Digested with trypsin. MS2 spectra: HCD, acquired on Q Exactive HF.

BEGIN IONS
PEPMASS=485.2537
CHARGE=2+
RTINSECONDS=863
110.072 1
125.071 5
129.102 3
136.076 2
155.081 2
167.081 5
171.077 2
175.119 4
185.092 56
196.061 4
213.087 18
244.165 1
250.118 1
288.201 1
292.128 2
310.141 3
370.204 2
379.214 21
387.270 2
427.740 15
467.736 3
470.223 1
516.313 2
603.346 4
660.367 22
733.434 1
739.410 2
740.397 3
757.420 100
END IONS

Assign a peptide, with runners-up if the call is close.
DPPGSEVIR
Chance of being right: 99%
Lower-ranked matches: n/a

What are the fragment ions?
155.081 [int PG]; 175.119 [y1]; 185.092 [a2]; 213.087 [b2]; 288.201 [y2]; 292.128 [b3-H2O]; 310.141 [b3]; 379.214 [y7(2+)]; 387.270 [y3]; 427.740 [y8(2+)]; 470.223 [int PGSEV]; 516.313 [y4]; 603.346 [y5]; 660.367 [y6]; 739.410 [y7-H2O]; 740.397 [y7-NH3]; 757.420 [y7]

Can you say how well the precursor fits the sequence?
Theoretical m/z 485.2536; mass error +0.1 ppm.

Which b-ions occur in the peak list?
b2 and b3.

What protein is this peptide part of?
Protein kinase domain-containing protein (F2P81_001827, A0A6A4TLH4), residues 738 to 746 (not unique: other genes encoding it, 2).